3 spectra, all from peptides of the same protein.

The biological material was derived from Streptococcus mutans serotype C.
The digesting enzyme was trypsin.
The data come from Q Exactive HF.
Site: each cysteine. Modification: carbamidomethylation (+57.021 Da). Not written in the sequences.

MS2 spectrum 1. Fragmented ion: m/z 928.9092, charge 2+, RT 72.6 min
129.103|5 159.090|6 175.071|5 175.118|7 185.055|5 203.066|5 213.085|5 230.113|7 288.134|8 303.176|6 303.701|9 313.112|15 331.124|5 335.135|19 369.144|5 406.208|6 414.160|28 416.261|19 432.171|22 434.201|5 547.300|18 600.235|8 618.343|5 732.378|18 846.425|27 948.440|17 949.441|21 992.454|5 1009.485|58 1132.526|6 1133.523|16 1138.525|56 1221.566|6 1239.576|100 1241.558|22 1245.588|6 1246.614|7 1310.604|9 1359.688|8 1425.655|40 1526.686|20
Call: DSQTWTEYNNAMLQR
How sure: good, 90%
Assignments: 159.090 is imm(W), 175.071 is a2+, 175.118 is y1+, 185.055 is b2-H2O+, 203.066 is b2+, 230.113 is int. QT, 288.134 is int. TW, 303.176 is y2+, 313.112 is b3-H2O+, 331.124 is b3+, 414.160 is b4-H2O+, 416.261 is y3+, 432.171 is b4+, 547.300 is y4+, 600.235 is b5-H2O+, 618.343 is y5+, 732.378 is y6+, 846.425 is y7+, 992.454 is y8-NH3+, 1009.485 is y8+, 1138.525 is y9+, 1221.566 is y10-H2O+, 1239.576 is y10+, 1425.655 is y11+

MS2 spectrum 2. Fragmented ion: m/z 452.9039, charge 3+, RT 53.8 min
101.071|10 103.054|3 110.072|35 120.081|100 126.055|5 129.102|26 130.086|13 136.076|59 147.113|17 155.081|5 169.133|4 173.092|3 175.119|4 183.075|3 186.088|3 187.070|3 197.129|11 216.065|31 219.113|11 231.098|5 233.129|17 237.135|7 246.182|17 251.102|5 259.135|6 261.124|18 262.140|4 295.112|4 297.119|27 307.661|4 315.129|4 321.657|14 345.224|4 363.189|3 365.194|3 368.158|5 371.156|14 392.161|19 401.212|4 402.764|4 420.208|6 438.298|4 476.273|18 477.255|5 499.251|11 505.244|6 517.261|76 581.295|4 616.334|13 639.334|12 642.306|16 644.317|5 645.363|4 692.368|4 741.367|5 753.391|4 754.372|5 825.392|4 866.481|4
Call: VPYMIHVPGTDK
How sure: firm, 99%
Assignments: 110.072 is imm(H), 129.102 is y1-H2O+, 130.086 is y1-NH3+, 136.076 is imm(Y), 147.113 is y1+, 169.133 is a2+, 173.092 is y3-H2O++, 197.129 is b2+, 259.135 is y5++, 262.140 is y2+, 363.189 is y3+, 371.156 is int. PGTD, 392.161 is int. PYM, 420.208 is y4+, 499.251 is y9++, 517.261 is y5+, 616.334 is y6+, 642.306 is int. PYMIH, 741.367 is b6+, 753.391 is y7+, 866.481 is y8+

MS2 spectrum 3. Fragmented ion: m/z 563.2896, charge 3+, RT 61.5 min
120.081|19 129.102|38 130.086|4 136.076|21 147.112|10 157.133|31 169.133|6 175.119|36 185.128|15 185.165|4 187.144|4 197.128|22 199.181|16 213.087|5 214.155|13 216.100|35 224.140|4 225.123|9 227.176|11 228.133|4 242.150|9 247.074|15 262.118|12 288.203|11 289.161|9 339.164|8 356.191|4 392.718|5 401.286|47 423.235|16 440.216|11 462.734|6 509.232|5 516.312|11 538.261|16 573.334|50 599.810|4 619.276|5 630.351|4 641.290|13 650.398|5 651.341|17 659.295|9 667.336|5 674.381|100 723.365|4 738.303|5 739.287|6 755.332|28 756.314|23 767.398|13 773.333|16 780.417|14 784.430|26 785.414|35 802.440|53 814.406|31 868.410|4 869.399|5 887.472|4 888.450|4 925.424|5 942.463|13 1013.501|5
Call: QLNTSDNIQTGDLLR
How sure: firm, 99%
Assignments: 175.119 is y1+, 199.181 is int. LL-CO, 214.155 is a2+, 224.140 is b2-H2O+, 225.123 is b2-NH3+, 227.176 is int. LL, 228.133 is int. LN, 242.150 is b2+, 288.203 is y2+, 339.164 is b3-NH3+, 356.191 is b3+, 392.718 is y7-H2O++, 401.286 is y3+, 440.216 is b4-NH3+, 516.312 is y4+, 573.334 is y5+, 641.290 is b6-H2O+, 659.295 is b6+, 674.381 is y6+, 755.332 is b7-H2O+, 756.314 is b7-NH3+, 773.333 is b7+, 784.430 is y7-H2O+, 785.414 is y7-NH3+, 802.440 is y7+, 868.410 is b8-H2O+, 869.399 is b8-NH3+

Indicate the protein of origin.
LTA synthase family protein (IGS65_004215, A0AAX1K4M8).

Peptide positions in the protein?
DSQTWTEYNNAMLQR (507-521), VPYMIHVPGTDK (522-533), QLNTSDNIQTGDLLR (627-641).

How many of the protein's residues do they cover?
That is 42 of 717 residues, so 6%.